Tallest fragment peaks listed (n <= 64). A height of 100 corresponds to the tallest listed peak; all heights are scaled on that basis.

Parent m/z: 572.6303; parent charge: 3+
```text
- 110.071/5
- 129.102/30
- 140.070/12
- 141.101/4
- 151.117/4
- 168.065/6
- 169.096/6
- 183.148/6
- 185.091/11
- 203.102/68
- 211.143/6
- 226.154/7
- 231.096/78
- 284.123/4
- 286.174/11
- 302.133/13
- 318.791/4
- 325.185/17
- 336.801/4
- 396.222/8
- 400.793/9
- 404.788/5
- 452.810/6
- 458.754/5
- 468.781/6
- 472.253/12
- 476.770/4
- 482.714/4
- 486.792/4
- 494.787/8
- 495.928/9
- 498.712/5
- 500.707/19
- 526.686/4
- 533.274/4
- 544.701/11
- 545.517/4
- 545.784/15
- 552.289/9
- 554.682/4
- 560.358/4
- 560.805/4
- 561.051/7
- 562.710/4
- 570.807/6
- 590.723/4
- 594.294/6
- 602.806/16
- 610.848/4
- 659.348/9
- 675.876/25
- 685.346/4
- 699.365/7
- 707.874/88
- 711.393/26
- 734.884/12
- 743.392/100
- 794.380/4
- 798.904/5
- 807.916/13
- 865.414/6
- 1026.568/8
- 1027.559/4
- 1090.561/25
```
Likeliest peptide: TEAPLNPKANREKM[Oxidation]T, 99%
Modifications: oxidation on M14
Precursor mass error: +1.1 ppm
Bond coverage: 9 of 14
Measured neutral mass: 1714.869 Da
Order taken from the database: P7-K8, N10-M14
Identified fragments:
m/z 141.101: internal AP-CO
m/z 169.096: internal AP
m/z 183.148: internal PL-CO
m/z 203.102: a2
m/z 211.143: internal PL
m/z 226.154: internal PK
m/z 231.096: b2
m/z 284.123: b3-H2O
m/z 302.133: b3
m/z 325.185: internal PLN
m/z 396.222: internal APLN
m/z 472.253: y12 3+
m/z 495.928: y13 3+
m/z 545.784: y9 2+
m/z 570.807: y10-CH4SO 2+
m/z 594.294: y10-NH3 2+
m/z 602.806: y10 2+
m/z 659.348: y11 2+
m/z 675.876: y12-CH4SO 2+
m/z 699.365: y12-NH3 2+
m/z 707.874: y12 2+
m/z 711.393: y13-CH4SO 2+
m/z 734.884: y13-NH3 2+
m/z 743.392: y13 2+
m/z 794.380: y6
m/z 798.904: b14 2+
m/z 807.916: y14 2+
m/z 865.414: y7
m/z 1026.568: y9-CH4SO
m/z 1090.561: y9

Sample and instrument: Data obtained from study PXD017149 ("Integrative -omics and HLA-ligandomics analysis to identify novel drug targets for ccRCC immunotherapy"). Source species: Homo sapiens. Experimental condition: material: tumor tissue; clinical group: clear cell renal cell carcinoma; extract: HLA class II peptides (Tü39 and L243 immunoprecipitation). The workflow contained no protease digestion step. Setup: LTQ Orbitrap, HCD.